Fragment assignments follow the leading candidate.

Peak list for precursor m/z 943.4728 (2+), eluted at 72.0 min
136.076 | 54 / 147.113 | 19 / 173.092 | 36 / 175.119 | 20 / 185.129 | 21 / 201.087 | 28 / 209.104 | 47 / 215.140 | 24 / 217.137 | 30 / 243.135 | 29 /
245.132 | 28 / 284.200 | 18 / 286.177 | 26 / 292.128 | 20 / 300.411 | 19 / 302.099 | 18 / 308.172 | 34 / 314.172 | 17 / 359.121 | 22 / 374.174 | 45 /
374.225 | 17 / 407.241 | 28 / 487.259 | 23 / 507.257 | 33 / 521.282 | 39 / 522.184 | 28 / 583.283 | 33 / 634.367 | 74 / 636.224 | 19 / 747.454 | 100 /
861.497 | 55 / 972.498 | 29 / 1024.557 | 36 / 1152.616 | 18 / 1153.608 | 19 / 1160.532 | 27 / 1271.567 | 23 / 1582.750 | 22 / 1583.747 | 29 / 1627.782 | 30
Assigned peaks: 209.104 -> b2 +HA | 308.172 -> b3 +V | 407.241 -> b4 +V | 521.282 -> b5 +N | 634.367 -> b6 +L | 747.454 -> b7 +I | 861.497 -> b8 +N | 1024.557 -> b9 +Y | 1152.616 -> b10 +Q | 1582.750 -> b14 | 173.092 -> y2-H2O | 286.177 -> y3-H2O | 185.129 -> int LA | 201.087 -> int AE | 215.140 -> int EL-CO | 243.135 -> int EL | 292.128 -> int YQ | 302.099 -> int DDA | 314.172 -> int AEL | 359.121 -> int QDD | 522.184 -> int YQDD | 136.076 -> immonium Y | 1583.747 -> b14 M+1
Leading candidate: HAVVNLINYQDDAELAT
Confidence: 99%
Mods: none
Elemental formula: C82H128N22O29
Calculated mass: 1884.9218 Da
Mass error: +4.9 ppm
Matched intensity: 65%
Cleavages seen: 10 of 16
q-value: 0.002
Measured neutral mass: 1884.931 Da

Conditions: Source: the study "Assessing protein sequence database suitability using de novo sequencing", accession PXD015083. Hydrogel squeezed from ampullae of Lorenzini, diluted in PPS surfactant/Tris, reduced (TCEP), alkylated (iodoacetamide), trypsin digested overnight, acidified, MCX solid phase extraction; label-free data-dependent LC-MS/MS on Orbitrap. Conditions of this sample: organism: Leucoraja erinacea (little skate); material: ampullae of Lorenzini hydrogel; extract: tryptic digest, MCX solid phase extraction. The proteins underwent trypsin digestion. Fragmentation method: HCD.